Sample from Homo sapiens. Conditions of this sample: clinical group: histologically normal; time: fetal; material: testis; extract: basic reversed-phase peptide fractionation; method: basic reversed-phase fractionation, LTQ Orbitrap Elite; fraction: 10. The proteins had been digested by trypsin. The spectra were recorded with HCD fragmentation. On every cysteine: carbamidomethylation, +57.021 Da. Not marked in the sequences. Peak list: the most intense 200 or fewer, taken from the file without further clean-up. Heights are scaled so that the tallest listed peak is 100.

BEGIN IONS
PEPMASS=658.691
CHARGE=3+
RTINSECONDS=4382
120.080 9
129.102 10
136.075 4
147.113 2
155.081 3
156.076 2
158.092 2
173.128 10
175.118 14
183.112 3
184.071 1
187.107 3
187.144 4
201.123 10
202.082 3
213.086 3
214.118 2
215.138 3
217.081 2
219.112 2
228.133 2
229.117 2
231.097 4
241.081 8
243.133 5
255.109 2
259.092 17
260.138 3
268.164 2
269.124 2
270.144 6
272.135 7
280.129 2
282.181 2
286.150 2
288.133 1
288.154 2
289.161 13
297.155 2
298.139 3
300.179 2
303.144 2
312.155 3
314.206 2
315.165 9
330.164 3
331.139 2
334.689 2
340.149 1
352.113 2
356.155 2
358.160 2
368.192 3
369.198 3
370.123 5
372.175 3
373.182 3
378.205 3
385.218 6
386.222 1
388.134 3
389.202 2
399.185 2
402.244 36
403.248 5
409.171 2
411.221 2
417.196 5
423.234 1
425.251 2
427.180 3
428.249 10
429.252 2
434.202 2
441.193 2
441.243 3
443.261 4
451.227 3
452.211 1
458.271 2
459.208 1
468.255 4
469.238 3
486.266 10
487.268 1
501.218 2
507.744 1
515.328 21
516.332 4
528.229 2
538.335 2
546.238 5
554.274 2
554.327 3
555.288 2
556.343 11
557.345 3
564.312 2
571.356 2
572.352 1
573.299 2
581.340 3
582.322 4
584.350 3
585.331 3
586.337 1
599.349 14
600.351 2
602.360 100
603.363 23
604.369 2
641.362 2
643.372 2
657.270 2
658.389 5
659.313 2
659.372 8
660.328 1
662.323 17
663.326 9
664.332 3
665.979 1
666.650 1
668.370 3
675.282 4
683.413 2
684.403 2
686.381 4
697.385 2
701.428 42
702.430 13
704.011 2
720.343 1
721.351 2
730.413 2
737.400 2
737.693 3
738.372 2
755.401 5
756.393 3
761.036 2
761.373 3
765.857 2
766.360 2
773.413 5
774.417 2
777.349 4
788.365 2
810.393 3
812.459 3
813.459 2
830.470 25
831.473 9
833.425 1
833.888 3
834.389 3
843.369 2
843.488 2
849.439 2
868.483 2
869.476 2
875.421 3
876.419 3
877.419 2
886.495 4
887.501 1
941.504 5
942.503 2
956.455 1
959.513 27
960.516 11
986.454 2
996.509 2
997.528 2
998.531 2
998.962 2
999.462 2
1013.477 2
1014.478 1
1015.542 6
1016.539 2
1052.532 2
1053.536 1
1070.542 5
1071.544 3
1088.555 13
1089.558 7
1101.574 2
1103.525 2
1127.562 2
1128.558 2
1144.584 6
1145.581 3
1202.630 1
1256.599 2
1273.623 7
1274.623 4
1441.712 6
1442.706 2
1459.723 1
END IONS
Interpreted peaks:
- 175.118: y1
- 289.161: y2
- 402.244: y3
- 515.328: y4
- 602.360: y5
- 701.428: y6
- 830.470: y7
- 959.513: y8
- 1088.555: y9
- 286.150: b2
- 373.182: b3
- 486.266: b4
- 599.349: b5
- 300.179: b5^2
- 686.381: b6
- 773.413: b7
- 886.495: b8
- 1015.542: b9
- 1144.584: b10
- 1273.623: b11
- 1459.723: b13
- 158.092: y1-NH3
- 272.135: y2-NH3
- 385.218: y3-NH3
- 584.350: y5-H2O
- 585.331: y5-NH3
- 683.413: y6-H2O
- 684.403: y6-NH3
- 812.459: y7-H2O
- 941.504: y8-H2O
- 1070.542: y9-H2O
- 269.124: b2-NH3
- 356.155: b3-NH3
- 468.255: b4-H2O
- 469.238: b4-NH3
- 581.340: b5-H2O
- 582.322: b5-NH3
- 668.370: b6-H2O
- 334.689: b6-H2O^2
- 755.401: b7-H2O
- 756.393: b7-NH3
- 378.205: b7-H2O^2
- 868.483: b8-H2O
- 997.528: b9-H2O
- 1127.562: b10-NH3
- 1256.599: b11-NH3
- 1441.712: b13-H2O
- 458.271: a4
- 571.356: a5
- 658.389: a6
- 173.128: internal-SL-CO
- 183.112: internal-SL-H2O
- 184.071: internal-NS-H2O
- 187.107: internal-VS
- 201.123: internal-SL
- 202.082: internal-NS
- 215.138: internal-LE-CO
- 228.133: internal-LN
- 229.117: internal-EV
- 231.097: internal-EE-CO
- 241.081: internal-EE-H2O
- 243.133: internal-LE
- 259.092: internal-EE
- 270.144: internal-ISS-H2O
- 288.154: internal-ISS
- 297.155: internal-NSL-H2O
- 312.155: internal-SLE-H2O
- 314.206: internal-SLI
- 315.165: internal-NSL
- 330.164: internal-SLE
- 340.149: internal-EEV-H2O
- 358.160: internal-EEV
- 370.123: internal-EEE-H2O
- 372.175: internal-LEE
- 388.134: internal-EEE
- 417.196: internal-SSLE
- 428.249: internal-NSLI
- 459.208: internal-SLEE
- 501.218: internal-LEEE
- 386.222: y3-NH3+i
- 403.248: y3+i
- 429.252: internal-NSLI+i
- 487.268: b4+i
- 516.332: y4+i
- 586.337: y5-NH3+i
- 600.351: b5+i
- 603.363: y5+i
- 604.369: y5+2i
- 702.430: y6+i
- 774.417: b7+i
- 813.459: y7-H2O+i
- 831.473: y7+i
- 887.501: b8+i
- 942.503: y8-H2O+i
- 960.516: y8+i
- 998.531: b9-H2O+i
- 1016.539: b9+i
- 1071.544: y9-H2O+i
- 1089.558: y9+i
- 1128.558: b10-NH3+i
- 1145.581: b10+i
- 1274.623: b11+i
- 1442.706: b13-H2O+i
Assignment: [Carbamyl]-KNSLISSLEEEVSILNR - confident
Mods: carbamylation on the N-terminus
Protein's organism: Homo sapiens
Stretches of unproven order: K1-N2